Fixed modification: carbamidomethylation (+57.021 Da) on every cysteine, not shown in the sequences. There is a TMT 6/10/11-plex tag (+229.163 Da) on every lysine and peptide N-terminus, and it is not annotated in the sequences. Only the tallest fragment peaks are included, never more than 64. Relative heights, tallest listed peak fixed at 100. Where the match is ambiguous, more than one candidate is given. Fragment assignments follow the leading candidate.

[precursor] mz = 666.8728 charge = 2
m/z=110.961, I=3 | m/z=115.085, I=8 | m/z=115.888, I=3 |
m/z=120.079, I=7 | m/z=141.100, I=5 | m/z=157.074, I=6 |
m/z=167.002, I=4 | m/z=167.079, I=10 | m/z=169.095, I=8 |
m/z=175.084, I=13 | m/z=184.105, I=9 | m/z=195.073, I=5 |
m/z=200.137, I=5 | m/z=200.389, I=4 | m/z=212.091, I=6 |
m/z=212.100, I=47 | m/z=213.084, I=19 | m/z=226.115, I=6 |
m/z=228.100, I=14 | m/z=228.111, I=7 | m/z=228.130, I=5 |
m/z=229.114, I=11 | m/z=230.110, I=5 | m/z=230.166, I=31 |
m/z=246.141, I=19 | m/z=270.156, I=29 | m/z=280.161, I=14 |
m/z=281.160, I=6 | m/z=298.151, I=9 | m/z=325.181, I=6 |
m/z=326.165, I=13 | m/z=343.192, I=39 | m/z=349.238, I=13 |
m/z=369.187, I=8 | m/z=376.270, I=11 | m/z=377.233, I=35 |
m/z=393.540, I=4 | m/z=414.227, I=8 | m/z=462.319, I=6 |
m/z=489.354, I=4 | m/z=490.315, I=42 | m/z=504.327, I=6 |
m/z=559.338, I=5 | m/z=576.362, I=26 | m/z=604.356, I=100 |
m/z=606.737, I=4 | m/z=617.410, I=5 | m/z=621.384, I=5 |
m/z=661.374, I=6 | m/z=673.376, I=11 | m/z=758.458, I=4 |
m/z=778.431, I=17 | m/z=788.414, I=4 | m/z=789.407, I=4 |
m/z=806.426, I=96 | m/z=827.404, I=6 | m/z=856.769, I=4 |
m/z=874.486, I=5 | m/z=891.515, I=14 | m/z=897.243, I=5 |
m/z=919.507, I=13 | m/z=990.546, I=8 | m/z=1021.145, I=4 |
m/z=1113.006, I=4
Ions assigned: {"246.141": "y2", "343.192": "y3", "414.227": "y4", "377.233": "b1", "490.315": "b2", "604.356": "b3", "806.426": "b4", "919.507": "b5", "990.546": "b6", "228.130": "y2-H2O", "229.114": "y2-NH3", "325.181": "y3-H2O", "326.165": "y3-NH3", "788.414": "b4-H2O", "789.407": "b4-NH3", "349.238": "a1", "462.319": "a2", "576.362": "a3", "778.431": "a4", "891.515": "a5", "141.100": "internal AP-CO", "169.095": "internal AP", "184.105": "internal PN-CO", "212.100": "internal PN", "120.079": "imm. F", "230.166": "cleaved tag"}
Top candidate: FLNW[+15.9949]IAPNL (prob. 90%)
Modifications: oxidation on W4; Precursor mass error: -9.8 ppm; Cleavages seen: 7 of 8; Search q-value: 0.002

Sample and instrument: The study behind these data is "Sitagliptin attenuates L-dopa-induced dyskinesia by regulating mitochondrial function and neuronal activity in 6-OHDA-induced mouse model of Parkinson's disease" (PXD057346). This one is from Mus musculus. The proteins underwent trypsin digestion. Instrument = Orbitrap Exploris 240; fragmentation = HCD.